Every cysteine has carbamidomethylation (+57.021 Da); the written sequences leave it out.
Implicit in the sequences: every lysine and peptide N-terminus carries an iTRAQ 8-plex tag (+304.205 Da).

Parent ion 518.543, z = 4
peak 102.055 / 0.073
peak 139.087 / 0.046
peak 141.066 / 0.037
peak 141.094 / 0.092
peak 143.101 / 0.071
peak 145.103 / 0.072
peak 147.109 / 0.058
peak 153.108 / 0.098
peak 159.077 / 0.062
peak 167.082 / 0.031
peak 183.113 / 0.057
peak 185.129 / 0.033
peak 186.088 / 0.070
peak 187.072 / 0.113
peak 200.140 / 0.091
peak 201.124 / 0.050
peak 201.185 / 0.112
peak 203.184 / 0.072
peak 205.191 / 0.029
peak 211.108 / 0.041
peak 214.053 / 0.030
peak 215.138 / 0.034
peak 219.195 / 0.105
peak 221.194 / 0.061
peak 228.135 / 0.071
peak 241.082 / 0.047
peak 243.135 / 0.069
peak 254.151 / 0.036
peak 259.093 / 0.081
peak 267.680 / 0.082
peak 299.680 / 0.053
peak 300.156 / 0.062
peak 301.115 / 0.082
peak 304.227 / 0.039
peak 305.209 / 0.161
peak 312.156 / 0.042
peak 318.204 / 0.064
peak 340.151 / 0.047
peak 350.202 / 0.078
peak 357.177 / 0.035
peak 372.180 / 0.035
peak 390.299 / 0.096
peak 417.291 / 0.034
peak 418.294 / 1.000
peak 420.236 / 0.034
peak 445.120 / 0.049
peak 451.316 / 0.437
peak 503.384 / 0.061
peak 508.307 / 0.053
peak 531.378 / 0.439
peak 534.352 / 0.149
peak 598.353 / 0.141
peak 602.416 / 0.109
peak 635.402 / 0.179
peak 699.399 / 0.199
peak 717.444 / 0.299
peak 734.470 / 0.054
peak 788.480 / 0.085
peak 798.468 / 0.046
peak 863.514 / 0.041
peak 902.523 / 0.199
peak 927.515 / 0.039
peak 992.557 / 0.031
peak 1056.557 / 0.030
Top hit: LLADANLEEVTM(ox)K (very high)
Bonds covered: 12 of 12
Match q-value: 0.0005
Protein: Protein DEK (Dek, Q6AXS3)
Observed mass: 2070.143 Da
Order not fixed by the main ion series: none
Assignments: 102.06 -> immonium E | 159.08 -> int(AD-CO) | 183.11 -> int(VT-H2O) | 185.13 -> int(LA) | 186.09 -> int(AN) | 187.07 -> int(AD) | 200.14 -> int(NL-CO) | 201.12 -> int(VT) | 215.14 -> int(LE-CO) | 228.14 -> int(NL) | 241.08 -> int(EE-H2O) | 243.14 -> int(LE) | 259.09 -> int(EE) | 267.68 -> y2-CH4SO++ | 299.68 -> y2++ | 300.16 -> int(LAD) | 301.12 -> int(DAN) | 305.21 -> intact tag | 318.20 -> y3-CH4SO++ | 350.20 -> y3++ | 357.18 -> int(NLE) | 372.18 -> int(LEE) | 390.30 -> a1 | 418.29 -> b1 | 451.32 -> y1 | 503.38 -> a2 | 531.38 -> b2 | 534.35 -> y2-CH4SO | 598.35 -> y2 | 602.42 -> b3 | 635.40 -> y3-CH4SO | 699.40 -> y3 | 717.44 -> b4 | 734.47 -> y4-CH4SO | 788.48 -> b5 | 798.47 -> y4 | 863.51 -> y5-CH4SO | 902.52 -> b6 | 927.52 -> y5 | 992.56 -> y6-CH4SO | 1056.56 -> y6

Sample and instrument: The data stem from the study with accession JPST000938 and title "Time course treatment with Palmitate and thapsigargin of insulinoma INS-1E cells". Organism(s): Rattus rattus. Enzymatic digestion was performed using trypsin. Mass spectrometer LTQ Orbitrap Velos, fragmentation HCD.